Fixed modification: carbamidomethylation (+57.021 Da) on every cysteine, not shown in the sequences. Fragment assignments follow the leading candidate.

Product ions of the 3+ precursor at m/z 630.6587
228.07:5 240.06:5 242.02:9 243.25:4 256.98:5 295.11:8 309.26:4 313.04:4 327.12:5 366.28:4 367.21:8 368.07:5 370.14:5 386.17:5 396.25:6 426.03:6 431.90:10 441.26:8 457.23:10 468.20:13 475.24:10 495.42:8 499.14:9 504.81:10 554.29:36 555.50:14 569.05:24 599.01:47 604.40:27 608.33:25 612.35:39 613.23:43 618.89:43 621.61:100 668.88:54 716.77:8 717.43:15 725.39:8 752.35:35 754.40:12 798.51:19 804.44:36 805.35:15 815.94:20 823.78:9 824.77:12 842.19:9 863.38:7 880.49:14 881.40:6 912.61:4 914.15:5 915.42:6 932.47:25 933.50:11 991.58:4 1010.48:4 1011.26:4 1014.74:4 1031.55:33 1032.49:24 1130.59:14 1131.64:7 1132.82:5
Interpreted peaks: 242.02 (b2), 295.11 (y3), 370.14 (b3), 396.25 (y4), 431.90 (y8-H2O++), 441.26 (b4), 504.81 (y9++), 554.29 (b5), 569.05 (y10++), 608.33 (b6-NH3), 668.88 (y12++), 725.39 (y13++), 752.35 (y7), 754.40 (b7), 798.51 (b14++), 815.94 (y15-H2O++), 824.77 (y15++), 842.19 (b15++), 863.38 (y8-NH3), 880.49 (y8), 881.40 (y8 13C), 1010.48 (b9)
Call: LQQALAEQQQQNNTSGK[Label:2H(4)]
Confidence: very strong
Molecular formula: C76H124[2H]4N26O30; Calculated mass: 1888.9541 Da; Error: +0.1 ppm; Intensity explained: 34%; Order not shown by the fragments: L1-Q2, A6-E7, Q11-N13, G16-K17

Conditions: Organism: Homo sapiens. The sample: strain: Flp-In T-REx 293; material: cells; time: 3 h induction. Cleaved with trypsin. Recorded on LTQ Orbitrap Elite. Fragments were measured at unit resolution, so match them within 0.5 m/z.